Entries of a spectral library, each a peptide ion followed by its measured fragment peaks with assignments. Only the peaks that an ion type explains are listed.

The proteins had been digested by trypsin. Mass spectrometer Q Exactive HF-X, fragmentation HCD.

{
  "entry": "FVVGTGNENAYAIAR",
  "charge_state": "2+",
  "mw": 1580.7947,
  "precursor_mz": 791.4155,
  "peaks": {"120.083": [39, "F immonium"], "129.104": [9, "VG-CO internal"], "136.077": [13, "Y immonium"], "157.099": [3, "VG internal"], "159.079": [4, "GT internal"], "171.152": [3, "VV-CO internal"], "175.121": [13, "y1"], "199.147": [2, "VV internal"], "219.152": [90, "a2"], "240.137": [3, "VGT-H2O internal"], "244.096": [2, "NE internal"], "246.159": [27, "y2"], "247.147": [100, "b2"], "258.148": [6, "VGT internal"], "346.218": [8, "b3"], "359.246": [12, "y3"], "375.243": [3, "a4"], "403.241": [4, "b4"], "430.283": [19, "y4"], "581.298": [5, "y11-H2O++"], "581.791": [5, "y11-NH3++"], "590.298": [5, "y11++"], "593.349": [20, "y5"], "609.803": [9, "y12-H2O++"], "618.815": [6, "y12++"], "659.340": [17, "y13-H2O++"], "664.388": [16, "y6"], "668.344": [23, "y13++"], "778.431": [28, "y7"], "782.402": [4, "precursor-H2O++"], "907.475": [17, "y8"], "1021.529": [16, "y9"], "1061.507": [4, "y10-NH3"], "1078.540": [46, "y10"], "1179.592": [19, "y11"], "1218.596": [9, "y12-H2O"], "1236.612": [66, "y12"], "1317.680": [4, "y13-H2O"], "1318.660": [4, "b13-H2O"], "1335.681": [34, "y13"]}
}
How sure: confident, 99%

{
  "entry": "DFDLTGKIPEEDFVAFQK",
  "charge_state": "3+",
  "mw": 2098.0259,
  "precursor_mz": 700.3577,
  "peaks": {"101.072": [4, "Q immonium"], "120.082": [31, "F immonium"], "129.104": [29, "y1-H2O"], "130.088": [4, "y1-NH3"], "147.115": [9, "y1"], "235.111": [100, "a2"], "263.106": [33, "b2"], "275.175": [6, "y2"], "287.176": [18, "TGK internal"], "299.212": [8, "GKI internal"], "330.172": [5, "DLT internal"], "356.149": [3, "PEE internal"], "360.122": [3, "b3-H2O"], "378.134": [51, "b3"], "400.261": [29, "LTGK internal"], "422.246": [9, "y3"], "433.214": [4, "DFVA internal"], "471.174": [6, "PEED internal"], "491.219": [5, "b4"], "493.284": [18, "y4"], "592.264": [5, "b5"], "592.358": [10, "y5"], "605.302": [13, "y10++"], "739.424": [8, "y6"], "754.402": [6, "y13++"], "804.921": [7, "y14++"], "854.452": [9, "y7"], "890.471": [12, "b8"], "918.986": [11, "y16++"], "983.496": [8, "y8"], "1112.541": [5, "y9"], "1209.594": [59, "y10"], "1322.690": [7, "y11"]}
}
How sure: confident, 99%

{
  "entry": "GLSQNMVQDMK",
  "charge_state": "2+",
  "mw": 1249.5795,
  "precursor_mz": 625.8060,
  "peaks": {"101.073": [14, "Q immonium"], "104.055": [100, "M immonium"], "129.104": [52, "y1-H2O"], "130.088": [29, "y1-NH3"], "143.120": [66, "a2"], "147.115": [66, "y1"], "171.115": [31, "b2"], "258.148": [8, "b3"], "278.157": [31, "y2"], "343.166": [7, "VQD internal"], "393.187": [17, "y3"], "488.229": [8, "y8-H2O++"], "503.240": [8, "y4-H2O"], "504.219": [7, "y4-NH3"], "521.245": [25, "y4"], "620.312": [31, "y5"], "751.356": [20, "y6"], "865.403": [40, "y7"], "976.434": [9, "y8-NH3"], "993.464": [8, "y8"], "1080.493": [22, "y9"]}
}
How sure: confident, 99%

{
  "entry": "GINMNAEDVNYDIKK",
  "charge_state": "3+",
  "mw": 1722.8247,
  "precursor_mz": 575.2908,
  "peaks": {"102.057": [3, "E immonium"], "104.055": [5, "M immonium"], "129.104": [15, "y1-H2O"], "130.088": [4, "y1-NH3"], "136.078": [9, "Y immonium"], "143.120": [100, "a2"], "147.115": [9, "y1"], "158.095": [5, "NA-CO internal"], "171.115": [22, "b2"], "173.094": [2, "AE-CO internal"], "186.090": [5, "NA internal"], "201.090": [2, "AE internal"], "218.099": [12, "NM-CO internal"], "246.094": [15, "NM internal"], "257.200": [2, "y2-H2O"], "275.211": [7, "y2"], "278.117": [3, "NY internal"], "285.160": [9, "b3"], "315.133": [2, "NAE internal"], "316.118": [2, "AED internal"], "317.129": [3, "MNA internal"], "357.218": [2, "DIK internal"], "360.138": [4, "NMN internal"], "388.297": [6, "y3"], "393.146": [2, "NYD internal"], "430.161": [2, "NAED internal"], "431.173": [4, "NMNA internal"], "497.772": [2, "y8++"], "503.327": [6, "y4"], "553.285": [1, "y9-H2O++"], "569.289": [2, "precursor-H2O+++"], "597.809": [3, "y10++"], "646.319": [2, "y11-NH3++"], "654.835": [5, "y11++"], "666.395": [5, "y5"], "720.354": [3, "y12++"], "763.410": [2, "y6-NH3"], "768.864": [3, "y13-NH3++"], "777.376": [5, "y13++"], "780.434": [11, "y6"], "879.505": [5, "y7"], "977.502": [2, "y8-NH3"], "994.534": [12, "y8"], "1105.563": [2, "y9-H2O"], "1123.577": [8, "y9"], "1194.617": [7, "y10"], "1291.629": [2, "y11-NH3"], "1308.653": [7, "y11"]}
}
How sure: confident, 99%